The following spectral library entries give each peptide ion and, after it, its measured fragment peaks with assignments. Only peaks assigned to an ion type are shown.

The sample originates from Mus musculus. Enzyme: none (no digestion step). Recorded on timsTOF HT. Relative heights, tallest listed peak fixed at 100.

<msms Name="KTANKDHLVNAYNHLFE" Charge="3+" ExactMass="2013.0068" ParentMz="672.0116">
<productMz>504.2827 553.7585 601.3038 666.3386 735.3767 803.9096 860.4509 892.9429 893.4320 943.4489 943.9576 1007.4678 1106.5178</productMz>
<int>39 41 38 98 67 22 100 25 32 27 37 25 29</int>
<ann>"b9²⁺" "y9²⁺" "y10-H2O²⁺" "precursor-NH3³⁺" "b13²⁺" "b14²⁺" "b15²⁺" "y15²⁺" "y7" "y16²⁺" "y16²⁺+i" "y8" "y9"</ann>
</msms>
Estimated probability: 0.99